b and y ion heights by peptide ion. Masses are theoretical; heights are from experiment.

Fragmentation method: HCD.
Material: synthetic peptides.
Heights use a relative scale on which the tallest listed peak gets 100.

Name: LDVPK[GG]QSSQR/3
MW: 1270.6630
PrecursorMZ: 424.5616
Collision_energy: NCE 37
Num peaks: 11
175.119 34 y1
229.118 53 b2
303.178 9 y2
328.187 4 b3
390.210 24 y3
424.223 7 y6++
472.749 88 y7++
477.242 83 y4
605.300 100 y5
847.438 61 y6
944.491 37 y7

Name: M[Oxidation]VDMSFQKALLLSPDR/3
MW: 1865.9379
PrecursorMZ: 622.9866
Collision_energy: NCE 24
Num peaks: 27
175.119 6 y1
247.111 23 b2
350.703 6 y6++
362.138 16 b3
387.199 26 y3
474.231 71 y4
492.220 6 b8++
493.179 6 b4
506.811 6 y9++
527.738 48 b9++
584.280 35 b10++
587.315 84 y5
640.823 32 b11++
644.375 10 y11++
687.891 23 y12++
697.365 13 b12++
700.399 65 y6
740.881 3 b13++
753.411 23 y13++
810.924 100 y14++
813.483 19 y7
855.338 10 b7
860.459 13 y15++
884.520 13 y8
1054.470 10 b9
1167.554 10 b10
1280.638 3 b11

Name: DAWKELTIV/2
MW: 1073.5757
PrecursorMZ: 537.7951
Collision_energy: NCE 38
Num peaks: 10
118.086 100 y1
187.071 19 b2
231.170 35 y2
373.151 32 b3
501.246 13 b4
630.288 51 b5
702.440 9 y6
743.372 32 b6
844.420 29 b7
959.556 18 y8